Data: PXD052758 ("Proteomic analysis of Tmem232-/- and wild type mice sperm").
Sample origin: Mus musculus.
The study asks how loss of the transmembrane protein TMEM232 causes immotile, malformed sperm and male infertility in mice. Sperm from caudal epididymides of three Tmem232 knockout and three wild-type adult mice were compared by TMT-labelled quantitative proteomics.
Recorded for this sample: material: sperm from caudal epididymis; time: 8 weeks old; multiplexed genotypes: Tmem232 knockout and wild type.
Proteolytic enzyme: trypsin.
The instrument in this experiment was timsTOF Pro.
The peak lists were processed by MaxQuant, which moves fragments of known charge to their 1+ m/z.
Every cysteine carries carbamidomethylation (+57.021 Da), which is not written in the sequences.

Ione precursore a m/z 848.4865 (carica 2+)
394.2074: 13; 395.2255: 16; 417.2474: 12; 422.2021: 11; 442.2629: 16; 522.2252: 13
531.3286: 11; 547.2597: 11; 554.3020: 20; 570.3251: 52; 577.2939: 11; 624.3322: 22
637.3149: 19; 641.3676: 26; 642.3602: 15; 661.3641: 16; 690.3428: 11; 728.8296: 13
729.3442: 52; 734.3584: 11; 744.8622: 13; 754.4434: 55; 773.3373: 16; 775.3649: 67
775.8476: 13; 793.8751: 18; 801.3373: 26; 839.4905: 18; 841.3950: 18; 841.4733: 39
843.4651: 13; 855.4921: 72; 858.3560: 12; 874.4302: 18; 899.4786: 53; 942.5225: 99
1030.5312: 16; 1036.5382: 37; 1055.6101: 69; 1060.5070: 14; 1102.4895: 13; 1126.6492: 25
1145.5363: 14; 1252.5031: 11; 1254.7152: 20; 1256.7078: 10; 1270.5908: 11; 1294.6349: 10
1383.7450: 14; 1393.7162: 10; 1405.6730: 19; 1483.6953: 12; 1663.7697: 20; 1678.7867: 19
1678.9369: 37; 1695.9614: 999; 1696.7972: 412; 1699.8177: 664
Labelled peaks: 1695.9614 [prec], 942.5225 [y8], 855.4921 [y7], 1055.6101 [y9], 754.4434 [b7], 570.3251 [b5], 841.4733 [b8], 641.3676 [b6], 1126.6492 [y10], 624.3322 [b6-NH3], 1254.7152 [y11], 839.4905 [prec-H2O^2], 442.2629 [b4], 1383.7450 [y12], 417.2474 [y3]
Proposed peptides: {"AKLEQALSPEVLELR": "very strong, 99%"}
Theoretical neutral mass: 1694.9567 Da; Precursor error: +1.0 ppm; Share of listed intensity explained: 46%; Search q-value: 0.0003; From protein: BolA-like protein 1 (Bola1, Q9D8S9); Organism: Mus musculus